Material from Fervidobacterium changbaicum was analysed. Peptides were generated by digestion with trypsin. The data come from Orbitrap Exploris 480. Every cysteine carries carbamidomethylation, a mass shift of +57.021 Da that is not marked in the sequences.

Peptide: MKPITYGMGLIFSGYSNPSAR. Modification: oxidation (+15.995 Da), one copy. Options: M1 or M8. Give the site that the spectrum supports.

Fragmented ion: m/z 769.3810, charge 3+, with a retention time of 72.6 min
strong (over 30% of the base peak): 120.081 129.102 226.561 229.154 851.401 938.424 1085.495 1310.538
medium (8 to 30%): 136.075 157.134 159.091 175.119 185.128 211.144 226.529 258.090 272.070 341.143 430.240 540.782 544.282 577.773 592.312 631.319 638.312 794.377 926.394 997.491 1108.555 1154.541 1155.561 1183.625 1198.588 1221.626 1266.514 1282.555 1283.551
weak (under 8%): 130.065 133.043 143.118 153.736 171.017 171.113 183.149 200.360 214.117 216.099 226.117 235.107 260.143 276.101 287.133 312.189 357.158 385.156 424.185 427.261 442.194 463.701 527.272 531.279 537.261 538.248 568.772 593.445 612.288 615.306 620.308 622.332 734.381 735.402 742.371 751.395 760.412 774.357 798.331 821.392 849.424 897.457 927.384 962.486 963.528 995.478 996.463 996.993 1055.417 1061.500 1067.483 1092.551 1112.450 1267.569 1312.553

The modification is on M8: MKPITYGM[+15.9949]GLIFSGYSNPSAR. Ion(s) b2 at 260.143 and b6 at 734.381: match for M8, no match for M1.

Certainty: 0.98
Explained peaks: 175.12 is y1, 430.24 is y4, 544.28 is y5, 631.32 is y6, 794.38 is y7, 851.40 is y8, 938.42 is y9, 1085.50 is y10, 1198.59 is y11, 260.14 is b2, 734.38 is b6, 995.48 is b9, 1108.56 is b10, 1221.63 is b11, 1067.48 is y10-H2O, 312.19 is int(PIT), 120.08 is F immonium, 136.08 is Y immonium